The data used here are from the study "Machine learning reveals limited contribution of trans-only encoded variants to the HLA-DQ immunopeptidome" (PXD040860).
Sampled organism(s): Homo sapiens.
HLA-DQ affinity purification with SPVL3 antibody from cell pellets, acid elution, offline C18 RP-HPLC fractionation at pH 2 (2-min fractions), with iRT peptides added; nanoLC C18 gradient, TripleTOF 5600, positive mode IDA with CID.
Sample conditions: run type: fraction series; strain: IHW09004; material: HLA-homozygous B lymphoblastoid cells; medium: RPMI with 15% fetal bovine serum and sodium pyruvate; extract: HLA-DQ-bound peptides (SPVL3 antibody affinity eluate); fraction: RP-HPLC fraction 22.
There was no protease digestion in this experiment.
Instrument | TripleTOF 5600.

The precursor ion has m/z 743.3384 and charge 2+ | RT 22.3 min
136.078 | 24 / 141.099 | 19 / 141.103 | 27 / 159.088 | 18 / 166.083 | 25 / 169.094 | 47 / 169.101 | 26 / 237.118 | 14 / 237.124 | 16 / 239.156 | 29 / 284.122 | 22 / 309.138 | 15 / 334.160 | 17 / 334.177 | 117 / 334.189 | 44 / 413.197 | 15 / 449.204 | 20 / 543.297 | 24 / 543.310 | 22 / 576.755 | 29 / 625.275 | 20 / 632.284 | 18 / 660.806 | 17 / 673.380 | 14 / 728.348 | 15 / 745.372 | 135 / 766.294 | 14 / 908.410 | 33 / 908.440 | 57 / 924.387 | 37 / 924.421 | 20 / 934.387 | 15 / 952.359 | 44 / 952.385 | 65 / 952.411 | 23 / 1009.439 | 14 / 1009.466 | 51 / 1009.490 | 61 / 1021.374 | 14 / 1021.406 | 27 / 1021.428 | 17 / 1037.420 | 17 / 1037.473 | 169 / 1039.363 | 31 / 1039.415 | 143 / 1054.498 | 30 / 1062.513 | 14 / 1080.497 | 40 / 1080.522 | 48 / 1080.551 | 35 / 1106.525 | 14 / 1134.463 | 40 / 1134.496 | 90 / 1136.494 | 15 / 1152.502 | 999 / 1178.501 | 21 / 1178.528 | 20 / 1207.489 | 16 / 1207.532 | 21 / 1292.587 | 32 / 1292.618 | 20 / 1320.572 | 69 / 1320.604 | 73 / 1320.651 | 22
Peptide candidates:
  ISWRSDYEDPAF	0.99
Elemental formula: C68H92N16O22
Calculated monoisotopic mass: 1484.6572 Da
Mass error: +3.4 ppm
Bond coverage: 7 of 11
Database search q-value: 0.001
Neutral mass: 1484.662 Da
Fragment annotation: [(1152.502, "b9"), (1037.473, "b8"), (745.372, "b6"), (334.177, "y3"), (1134.496, "b9-H2O"), (1320.572, "b11"), (908.440, "b7"), (576.755, "b9++"), (166.083, "y1"), (136.078, "Imm-Y"), (543.310, "b4"), (449.204, "y4"), (625.275, "b10++"), (660.806, "b11++"), (237.124, "y2"), (728.348, "b6-NH3")]